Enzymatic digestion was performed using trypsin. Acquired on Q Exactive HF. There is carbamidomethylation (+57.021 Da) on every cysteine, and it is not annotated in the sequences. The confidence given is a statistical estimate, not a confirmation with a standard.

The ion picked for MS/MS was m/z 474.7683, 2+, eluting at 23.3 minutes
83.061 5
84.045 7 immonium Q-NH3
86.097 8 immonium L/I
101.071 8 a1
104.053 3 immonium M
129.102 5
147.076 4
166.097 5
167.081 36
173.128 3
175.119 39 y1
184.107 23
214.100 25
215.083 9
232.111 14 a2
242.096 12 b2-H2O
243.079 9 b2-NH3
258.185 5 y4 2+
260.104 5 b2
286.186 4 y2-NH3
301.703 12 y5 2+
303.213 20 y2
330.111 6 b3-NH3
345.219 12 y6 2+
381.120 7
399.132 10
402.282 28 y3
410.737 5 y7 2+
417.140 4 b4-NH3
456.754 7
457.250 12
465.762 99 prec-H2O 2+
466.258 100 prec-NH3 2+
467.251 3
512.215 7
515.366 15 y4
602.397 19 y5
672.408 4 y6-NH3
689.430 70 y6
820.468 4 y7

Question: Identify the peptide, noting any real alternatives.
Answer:
#1 QMSSLVKR (prob. 99%)

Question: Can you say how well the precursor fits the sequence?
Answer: Against the calculated m/z of 474.7684, the error is -0.2 ppm.

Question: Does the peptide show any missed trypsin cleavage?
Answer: 1 missed: after K7.

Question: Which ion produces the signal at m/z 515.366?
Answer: The m/z 515.366 peak is y4, meaning the last 4 residues (LVKR), charge 1+.

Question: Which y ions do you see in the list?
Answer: y1, y2, y3, y4, y5, y6 and y7.